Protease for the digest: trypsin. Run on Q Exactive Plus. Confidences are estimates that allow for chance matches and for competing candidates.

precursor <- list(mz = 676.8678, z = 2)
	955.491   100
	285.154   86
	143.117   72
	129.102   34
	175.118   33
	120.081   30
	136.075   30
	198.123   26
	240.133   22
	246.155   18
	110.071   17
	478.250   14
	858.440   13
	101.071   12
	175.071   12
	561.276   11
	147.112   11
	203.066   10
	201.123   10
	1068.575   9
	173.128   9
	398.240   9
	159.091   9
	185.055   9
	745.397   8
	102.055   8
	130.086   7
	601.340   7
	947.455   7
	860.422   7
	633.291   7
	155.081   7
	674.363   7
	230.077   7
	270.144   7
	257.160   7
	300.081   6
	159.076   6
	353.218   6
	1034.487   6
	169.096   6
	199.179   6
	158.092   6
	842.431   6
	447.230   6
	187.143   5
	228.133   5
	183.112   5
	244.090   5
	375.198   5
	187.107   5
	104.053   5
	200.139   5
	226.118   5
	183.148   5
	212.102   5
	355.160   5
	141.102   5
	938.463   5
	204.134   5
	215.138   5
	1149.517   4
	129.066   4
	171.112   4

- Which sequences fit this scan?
  (cam)-LNLPGAENLQAR [85%]

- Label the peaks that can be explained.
  175.118 is y1 +R, 246.155 is y2 +A, 601.340 is y5 +NLQ, 858.440 is y8 +GAE, 955.491 is y9 +P, 478.250 is y9^2, 1068.575 is y10 +L, 171.112 is b1 +(cam)-L, 285.154 is b2 +N, 398.240 is b3 +L, 158.092 is y1-NH3, 938.463 is y9-NH3, 143.117 is a1, 257.160 is a2, 129.066 is int(GA), 155.081 is int(PG), 200.139 is int(NL-CO), 226.118 is int(PGA), 228.133 is int(NL), 244.090 is int(EN), 355.160 is int(PGAE), 101.071 is immonium Q, 102.055 is immonium E